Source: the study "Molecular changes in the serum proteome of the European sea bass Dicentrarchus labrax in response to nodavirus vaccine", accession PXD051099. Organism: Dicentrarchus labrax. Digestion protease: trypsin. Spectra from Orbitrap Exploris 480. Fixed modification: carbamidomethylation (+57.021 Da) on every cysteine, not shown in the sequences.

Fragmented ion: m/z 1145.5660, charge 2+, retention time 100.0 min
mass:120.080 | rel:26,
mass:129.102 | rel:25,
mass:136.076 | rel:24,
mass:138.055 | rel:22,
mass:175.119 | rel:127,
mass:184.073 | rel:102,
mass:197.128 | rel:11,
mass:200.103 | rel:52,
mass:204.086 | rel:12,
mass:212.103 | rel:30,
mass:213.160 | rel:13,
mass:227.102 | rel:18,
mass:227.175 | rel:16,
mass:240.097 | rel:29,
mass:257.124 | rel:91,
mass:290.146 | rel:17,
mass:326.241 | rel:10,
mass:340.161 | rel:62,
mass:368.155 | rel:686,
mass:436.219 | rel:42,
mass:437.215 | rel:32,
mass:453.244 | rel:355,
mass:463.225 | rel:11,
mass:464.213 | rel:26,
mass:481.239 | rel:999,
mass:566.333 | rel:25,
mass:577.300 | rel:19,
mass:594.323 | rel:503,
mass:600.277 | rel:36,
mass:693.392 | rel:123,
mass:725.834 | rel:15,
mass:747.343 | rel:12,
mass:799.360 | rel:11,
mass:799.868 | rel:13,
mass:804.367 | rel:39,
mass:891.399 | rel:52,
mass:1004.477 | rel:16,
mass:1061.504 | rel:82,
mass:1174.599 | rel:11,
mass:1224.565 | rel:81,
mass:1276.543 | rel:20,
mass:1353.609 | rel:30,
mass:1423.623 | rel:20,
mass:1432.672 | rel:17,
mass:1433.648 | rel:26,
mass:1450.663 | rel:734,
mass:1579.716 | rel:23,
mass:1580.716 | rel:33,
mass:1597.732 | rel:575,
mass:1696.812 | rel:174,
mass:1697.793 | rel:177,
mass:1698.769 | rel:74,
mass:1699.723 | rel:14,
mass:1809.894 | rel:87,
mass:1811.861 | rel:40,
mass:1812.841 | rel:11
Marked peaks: 120.080 Imm-F | 136.076 Imm-Y | 175.119 y1 | 200.103 int AQ | 212.103 a3 | 213.160 int LV | 227.102 int PE | 227.175 int IL | 240.097 b3 | 257.124 int GAQ | 290.146 y2 | 326.241 int ILV | 340.161 a4 | 368.155 b4 | 437.215 y3 | 453.244 a5 | 463.225 b5-18 | 464.213 b5-17 | 481.239 b5 | 577.300 b6-17 | 594.323 b6 | 600.277 y4 | 693.392 b7 | 725.834 y12^2 | 747.343 y5 | 804.367 y6 | 891.399 y7 | 1004.477 y8 | 1061.504 y9 | 1224.565 y10 | 1353.609 y11 | 1433.648 y12-17 | 1450.663 y12 | 1579.716 y13-18 | 1580.716 y13-17 | 1597.732 y13 | 1696.812 y14 | 1809.894 y15
Top candidate: [Gln->pyro-Glu]-QGAQILVFPEYGLSGFYFDR (99%)
Calculated monoisotopic mass: 2289.1106 Da
Intensity explained: 89%
Source protein: Biotinidase (A0A8C4ELY3)
Protein positions: 92-111
Neutral mass: 2289.117 Da